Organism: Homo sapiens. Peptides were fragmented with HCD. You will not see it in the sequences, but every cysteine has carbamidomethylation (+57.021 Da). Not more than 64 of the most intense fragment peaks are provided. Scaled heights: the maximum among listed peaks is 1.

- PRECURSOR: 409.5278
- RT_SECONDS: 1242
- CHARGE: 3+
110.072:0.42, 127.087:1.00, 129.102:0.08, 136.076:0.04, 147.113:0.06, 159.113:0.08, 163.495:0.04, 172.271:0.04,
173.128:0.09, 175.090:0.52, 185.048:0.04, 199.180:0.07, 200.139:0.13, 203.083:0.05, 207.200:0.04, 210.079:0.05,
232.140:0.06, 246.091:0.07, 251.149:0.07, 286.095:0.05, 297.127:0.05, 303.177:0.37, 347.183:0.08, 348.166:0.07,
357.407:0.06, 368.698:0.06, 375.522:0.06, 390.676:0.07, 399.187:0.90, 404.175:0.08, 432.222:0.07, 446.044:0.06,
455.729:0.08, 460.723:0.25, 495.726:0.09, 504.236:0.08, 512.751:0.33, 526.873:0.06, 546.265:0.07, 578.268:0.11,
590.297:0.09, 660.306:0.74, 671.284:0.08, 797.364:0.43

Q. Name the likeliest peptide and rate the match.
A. AMNLHNNEAGR
Reliability: 99%

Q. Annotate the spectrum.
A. y7^2+ = 399.187, y6 = 660.306, a2 = 175.090, y7 = 797.364, Imm-H = 110.072, y3 = 303.177, y9^2+ = 512.751, y10^2+ = 578.268, y8^2+ = 455.729, y9-NH3^2+ = 504.236, y7-NH3^2+ = 390.676, y4 = 432.222, MN internal = 246.091, y5 = 546.265, LH internal = 251.149, y2 = 232.140, b2 = 203.083